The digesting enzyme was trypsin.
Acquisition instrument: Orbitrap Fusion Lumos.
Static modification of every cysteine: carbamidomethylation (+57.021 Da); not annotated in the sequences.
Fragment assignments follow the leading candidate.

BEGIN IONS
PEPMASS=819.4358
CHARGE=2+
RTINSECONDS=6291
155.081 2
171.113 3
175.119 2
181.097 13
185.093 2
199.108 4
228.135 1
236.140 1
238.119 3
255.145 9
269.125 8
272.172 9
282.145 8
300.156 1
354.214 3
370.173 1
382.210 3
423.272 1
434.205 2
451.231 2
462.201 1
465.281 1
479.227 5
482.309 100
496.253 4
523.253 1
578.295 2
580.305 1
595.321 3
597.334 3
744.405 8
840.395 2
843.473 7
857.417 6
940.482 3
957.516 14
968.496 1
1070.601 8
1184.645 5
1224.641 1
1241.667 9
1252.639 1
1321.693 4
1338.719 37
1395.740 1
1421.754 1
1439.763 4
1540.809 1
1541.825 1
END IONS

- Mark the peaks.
  175.12 y1 +R, 272.17 y2 +P, 482.31 y4 +PI, 597.33 y5 +D, 744.41 y6 +F, 843.47 y7 +V, 957.52 y8 +N, 1070.60 y9 +L, 1184.65 y10 +N, 1241.67 y11 +G, 1338.72 y12 +P, 1439.76 y13 +T, 1540.81 y14 +T, 199.11 b2 +PT, 300.16 b3 +T, 255.15 y2-NH3, 465.28 y4-NH3, 580.31 y5-NH3, 940.48 y8-NH3, 1224.64 y11-NH3, 1321.69 y12-NH3, 1421.75 y13-H2O, 181.10 b2-H2O, 282.15 b3-H2O, 171.11 a2, 155.08 int. PG, 228.14 int. NL, 269.13 int. PGN, 370.17 int. TPGN, 382.21 int. PGNL, 496.25 int. PGNLN, 595.32 int. PGNLNV, 1541.83 y14 13C

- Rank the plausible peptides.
  PTTPGNLNVFDPIPR [99%]

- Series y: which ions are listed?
  y1, y2, y4, y5, y6, y7, y8, y9, y10, y11, y12, y13 and y14.